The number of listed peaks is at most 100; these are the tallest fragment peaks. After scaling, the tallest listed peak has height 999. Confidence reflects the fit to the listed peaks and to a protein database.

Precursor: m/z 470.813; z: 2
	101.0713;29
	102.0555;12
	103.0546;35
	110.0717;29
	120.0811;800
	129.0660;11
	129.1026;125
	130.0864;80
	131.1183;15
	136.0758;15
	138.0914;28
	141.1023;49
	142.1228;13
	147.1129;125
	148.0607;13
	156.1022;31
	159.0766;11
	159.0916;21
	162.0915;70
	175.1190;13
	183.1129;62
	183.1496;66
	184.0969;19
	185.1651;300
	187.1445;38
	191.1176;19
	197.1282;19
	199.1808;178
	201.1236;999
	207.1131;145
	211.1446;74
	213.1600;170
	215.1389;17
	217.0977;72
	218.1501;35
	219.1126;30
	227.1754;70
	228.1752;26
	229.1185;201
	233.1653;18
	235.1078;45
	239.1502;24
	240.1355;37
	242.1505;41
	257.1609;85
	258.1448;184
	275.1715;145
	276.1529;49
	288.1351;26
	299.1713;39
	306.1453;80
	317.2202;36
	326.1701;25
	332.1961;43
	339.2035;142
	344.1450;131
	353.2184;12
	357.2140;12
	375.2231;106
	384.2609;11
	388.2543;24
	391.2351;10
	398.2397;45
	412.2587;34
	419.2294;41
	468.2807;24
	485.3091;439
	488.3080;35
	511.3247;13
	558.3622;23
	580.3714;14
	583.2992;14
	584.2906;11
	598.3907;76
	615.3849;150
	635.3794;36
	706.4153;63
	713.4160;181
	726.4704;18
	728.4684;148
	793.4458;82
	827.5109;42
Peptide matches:
1. VLIGAGLVAK, 99%
Matched intensity: 33% | Cleavages seen: 7 of 9 | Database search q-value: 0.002 | Protein match: Aconitate hydratase A (citB, P09339) | Taxon: Bacillus subtilis | Neutral mass: 939.611 Da | Termini: one end was not made by the enzyme
Peak identities:
129.1026 → y1-H2O
130.0864 → y1-NH3
147.1129 → y1
185.1651 → a2
201.1236 → y2-NH3
213.1600 → b2
218.1501 → y2
242.1505 → int(IGA)
299.1713 → int(IGAG)
317.2202 → y3
511.3247 → b6
558.3622 → y6
615.3849 → y7
728.4684 → y8

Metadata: The sample comes from Bacillus subtilis subsp. subtilis str. 168. Experimental condition: strain: 168. Digestion: trypsin. Source instrument: Q Exactive.